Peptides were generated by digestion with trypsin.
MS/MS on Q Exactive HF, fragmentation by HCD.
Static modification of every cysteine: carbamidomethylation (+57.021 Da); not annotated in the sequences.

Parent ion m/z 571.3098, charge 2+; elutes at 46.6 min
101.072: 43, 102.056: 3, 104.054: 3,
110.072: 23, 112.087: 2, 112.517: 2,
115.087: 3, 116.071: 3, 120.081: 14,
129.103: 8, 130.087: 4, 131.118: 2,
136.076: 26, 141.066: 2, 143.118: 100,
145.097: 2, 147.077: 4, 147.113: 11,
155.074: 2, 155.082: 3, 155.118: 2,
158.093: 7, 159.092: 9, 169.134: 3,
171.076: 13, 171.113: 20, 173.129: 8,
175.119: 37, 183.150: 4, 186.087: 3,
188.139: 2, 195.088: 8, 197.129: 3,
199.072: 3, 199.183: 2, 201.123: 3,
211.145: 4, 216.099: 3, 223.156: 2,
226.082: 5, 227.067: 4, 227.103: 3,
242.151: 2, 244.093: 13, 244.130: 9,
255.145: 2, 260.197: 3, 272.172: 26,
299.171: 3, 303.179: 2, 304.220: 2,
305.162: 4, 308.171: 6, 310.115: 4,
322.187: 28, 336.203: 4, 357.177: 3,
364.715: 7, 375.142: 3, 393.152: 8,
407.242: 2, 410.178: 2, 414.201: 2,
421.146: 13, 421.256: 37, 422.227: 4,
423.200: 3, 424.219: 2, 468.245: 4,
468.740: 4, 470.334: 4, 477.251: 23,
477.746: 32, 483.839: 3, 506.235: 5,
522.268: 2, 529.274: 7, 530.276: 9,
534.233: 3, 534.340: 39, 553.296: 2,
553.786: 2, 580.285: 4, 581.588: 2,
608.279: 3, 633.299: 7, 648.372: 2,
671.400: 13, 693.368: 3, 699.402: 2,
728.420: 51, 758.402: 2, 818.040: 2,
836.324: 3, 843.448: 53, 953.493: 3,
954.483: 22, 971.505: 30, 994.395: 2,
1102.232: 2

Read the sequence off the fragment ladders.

The precursor, m/z 571.3098 with charge state 2+, has neutral mass 1140.605 Da.

The y series is read from the C-terminus and starts from water plus a proton (19.018):
y1 175.119: +156.101 = R
y2 322.187: +147.068 = F
y3 421.256: +99.069 = V
y4 534.340: +113.084 = L/I
y5 671.400: +137.060 = H
y6 728.420: +57.020 = G
y7 843.448: +115.028 = D
y8 971.505: +128.057 = Q
Whole peptide (MH+) minus the last y ion: 170.11 = possibly A + V, or G + L/I (order not shown)

The b-ion series, read from the N-terminus, with a start of 1.007 (one proton):
b2 171.113: +170.106 = possibly A + V, or G + L/I (order not shown)
b3 299.171: +128.058 = Q
b4 414.201: +115.030 = D
b6 608.279: +194.078 = possibly G + H (order not shown)

These singly charged ions give only part of the sequence: {170.106}QDGHLVFR. Any L could be I.

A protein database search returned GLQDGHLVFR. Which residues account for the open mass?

- GL: calculated 170.106, observed 170.106
Whole peptide: calculated 1140.604 Da, measured 1140.605.

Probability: 0.99
Ions assigned: [(175.119, "y1"), (322.187, "y2"), (421.256, "y3"), (534.340, "y4"), (671.400, "y5"), (336.203, "y5++"), (728.420, "y6"), (364.715, "y6++"), (843.448, "y7"), (422.227, "y7++"), (971.505, "y8"), (171.113, "b2"), (299.171, "b3"), (414.201, "b4"), (608.279, "b6"), (158.093, "y1-NH3"), (305.162, "y2-NH3"), (953.493, "y8-H2O"), (954.483, "y8-NH3"), (477.251, "y8-H2O++"), (477.746, "y8-NH3++"), (143.118, "a2"), (580.285, "a6"), (195.088, "internal GH"), (216.099, "internal QD-CO"), (242.151, "internal LQ"), (244.093, "internal QD"), (308.171, "internal GHL"), (310.115, "internal DGH"), (357.177, "internal LQD"), (407.242, "internal GHLV"), (423.200, "internal DGHL"), (101.072, "imm(Q)"), (110.072, "imm(H)"), (112.087, "imm(R-NH3)"), (120.081, "imm(F)")]